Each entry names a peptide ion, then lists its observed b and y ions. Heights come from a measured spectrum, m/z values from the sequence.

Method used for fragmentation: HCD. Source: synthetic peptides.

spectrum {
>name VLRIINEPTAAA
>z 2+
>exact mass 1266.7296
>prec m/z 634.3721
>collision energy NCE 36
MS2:
161.09 ... 15 "y2+"
213.16 ... 2 "b2+"
232.13 ... 2 "y3+"
355.24 ... 4 "b6++"
369.26 ... 9 "b3+"
419.76 ... 10 "b7++"
430.23 ... 6 "y5+"
468.29 ... 4 "b8++"
482.34 ... 5 "b4+"
518.81 ... 3 "b9++"
595.43 ... 19 "b5+"
709.47 ... 28 "b6+"
838.51 ... 100 "b7+"
1036.61 ... 12 "b9+"
1055.58 ... 1 "y10+"
1107.65 ... 9 "b10+"
}

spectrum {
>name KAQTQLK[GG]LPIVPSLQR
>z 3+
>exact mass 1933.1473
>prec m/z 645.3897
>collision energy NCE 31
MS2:
175.12 ... 3 "y1+"
200.14 ... 2 "b2+"
300.68 ... 11 "y5++"
328.20 ... 5 "b3+"
350.21 ... 4 "y6++"
416.26 ... 1 "y3+"
429.25 ... 3 "b4+"
455.28 ... 22 "y8++"
456.77 ... 9 "b7++"
503.29 ... 4 "y4+"
511.82 ... 2 "y9++"
513.31 ... 7 "b8++"
557.30 ... 6 "b5+"
561.84 ... 7 "b9++"
600.35 ... 100 "y5+"
618.38 ... 9 "b10++"
667.91 ... 8 "b11++"
670.39 ... 21 "b6+"
689.43 ... 1 "y11++"
699.41 ... 40 "y6+"
812.50 ... 9 "y7+"
909.55 ... 89 "y8+"
912.53 ... 12 "b7+"
1022.64 ... 7 "y9+"
1025.61 ... 21 "b8+"
1334.82 ... 1 "b11+"
}

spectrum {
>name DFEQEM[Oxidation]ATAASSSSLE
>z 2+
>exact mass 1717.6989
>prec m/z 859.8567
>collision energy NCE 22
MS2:
148.06 ... 46 "y1+"
261.14 ... 100 "y2+"
263.10 ... 34 "b2+"
348.18 ... 29 "y3+"
435.21 ... 26 "y4+"
520.20 ... 25 "b4+"
522.24 ... 30 "y5+"
609.27 ... 72 "y6+"
649.25 ... 48 "b5+"
680.31 ... 90 "y7+"
751.35 ... 59 "y8+"
796.28 ... 40 "b6+"
867.32 ... 32 "b7+"
968.37 ... 53 "b8+"
1039.40 ... 58 "b9+"
1070.47 ... 20 "y11+"
1110.44 ... 75 "b10+"
1197.47 ... 43 "b11+"
}

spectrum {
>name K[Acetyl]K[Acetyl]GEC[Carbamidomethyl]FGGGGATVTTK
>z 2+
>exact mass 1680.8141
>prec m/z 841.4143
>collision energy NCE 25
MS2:
147.11 ... 5 "y1+"
248.16 ... 12 "y2+"
341.22 ... 65 "b2+"
349.21 ... 37 "y3+"
398.24 ... 10 "b3+"
448.28 ... 9 "y4+"
527.28 ... 26 "b4+"
531.74 ... 2 "b10++"
549.32 ... 10 "y5+"
617.78 ... 2 "b12++"
620.36 ... 3 "y6+"
677.38 ... 5 "y7+"
687.31 ... 9 "b5+"
717.84 ... 2 "b14++"
734.40 ... 7 "y8+"
756.36 ... 16 "y15++"
791.43 ... 14 "y9+"
834.38 ... 14 "b6+"
848.45 ... 43 "y10+"
891.40 ... 6 "b7+"
948.42 ... 3 "b8+"
995.52 ... 20 "y11+"
1005.45 ... 3 "b9+"
1062.47 ... 2 "b10+"
1133.50 ... 7 "b11+"
1155.55 ... 33 "y12+"
1234.55 ... 5 "b12+"
1284.59 ... 9 "y13+"
1333.62 ... 12 "b13+"
1341.61 ... 100 "y14+"
1434.67 ... 4 "b14+"
1511.72 ... 5 "y15+"
1535.72 ... 2 "b15+"
}

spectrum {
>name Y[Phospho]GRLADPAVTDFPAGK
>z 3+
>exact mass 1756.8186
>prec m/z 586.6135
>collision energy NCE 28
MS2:
147.11 ... 8 "y1+"
204.13 ... 8 "y2+"
275.17 ... 1 "y3+"
368.19 ... 2 "y7++"
372.22 ... 45 "y4+"
378.66 ... 5 "b6++"
417.72 ... 4 "y8++"
427.18 ... 32 "b7++"
457.16 ... 2 "b3+"
462.70 ... 20 "b8++"
501.77 ... 10 "y10++"
512.24 ... 5 "b9++"
519.29 ... 35 "y5+"
562.76 ... 5 "b10++"
570.24 ... 2 "b4+"
634.32 ... 31 "y6+"
641.28 ... 9 "b5+"
735.37 ... 90 "y7+"
756.31 ... 100 "b6+"
834.44 ... 42 "y8+"
853.36 ... 4 "b7+"
905.47 ... 6 "y9+"
924.40 ... 80 "b8+"
1002.53 ... 2 "y10+"
1023.47 ... 10 "b9+"
}